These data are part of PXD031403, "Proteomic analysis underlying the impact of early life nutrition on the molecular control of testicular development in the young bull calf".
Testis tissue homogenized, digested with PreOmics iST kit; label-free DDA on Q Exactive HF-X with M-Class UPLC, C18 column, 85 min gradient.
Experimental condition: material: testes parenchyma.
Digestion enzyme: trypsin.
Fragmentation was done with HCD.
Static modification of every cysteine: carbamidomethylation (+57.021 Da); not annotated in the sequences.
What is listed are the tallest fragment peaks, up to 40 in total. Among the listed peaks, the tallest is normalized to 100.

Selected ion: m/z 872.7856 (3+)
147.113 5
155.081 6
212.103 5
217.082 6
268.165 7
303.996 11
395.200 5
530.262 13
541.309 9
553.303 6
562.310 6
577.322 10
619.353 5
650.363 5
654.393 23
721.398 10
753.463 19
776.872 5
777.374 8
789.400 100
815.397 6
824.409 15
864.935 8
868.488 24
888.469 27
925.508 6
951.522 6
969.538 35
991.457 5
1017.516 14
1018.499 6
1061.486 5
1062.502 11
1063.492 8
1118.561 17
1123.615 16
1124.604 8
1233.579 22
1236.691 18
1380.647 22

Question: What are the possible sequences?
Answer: GREVVIVDTPGLFDTEVPDSETLK
Chance of being right: 0.99
Also possible: none close

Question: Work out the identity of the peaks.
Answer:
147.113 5 y1+
155.081 6 int PG
212.103 5 unassigned
217.082 6 int DT
268.165 7 int PGL
303.996 11 unassigned
395.200 5 y7++
530.262 13 int PGLFD
541.309 9 b5+
553.303 6 b11-H2O++
562.310 6 b11++
577.322 10 y5+
619.353 5 unassigned
650.363 5 unassigned
654.393 23 b6+
721.398 10 unassigned
753.463 19 b7+
776.872 5 unassigned
777.374 8 unassigned
789.400 100 y7+
815.397 6 y15-H2O++
824.409 15 y15++
864.935 8 b16++
868.488 24 b8+
888.469 27 y8+
925.508 6 unassigned
951.522 6 b9-H2O+
969.538 35 b9+
991.457 5 unassigned
1017.516 14 y9+
1018.499 6 unassigned
1061.486 5 unassigned
1062.502 11 unassigned
1063.492 8 unassigned
1118.561 17 y10+
1123.615 16 b11+
1124.604 8 unassigned
1233.579 22 y11+
1236.691 18 b12+
1380.647 22 y12+

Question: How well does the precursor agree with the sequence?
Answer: The expected m/z is 872.7850, making the error +0.7 ppm.

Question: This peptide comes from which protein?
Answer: GTPase, IMAP family member 4 (GIMAP4, A0AAF6DMA5), residues 113 to 136; number of other genes with the same peptide: 1.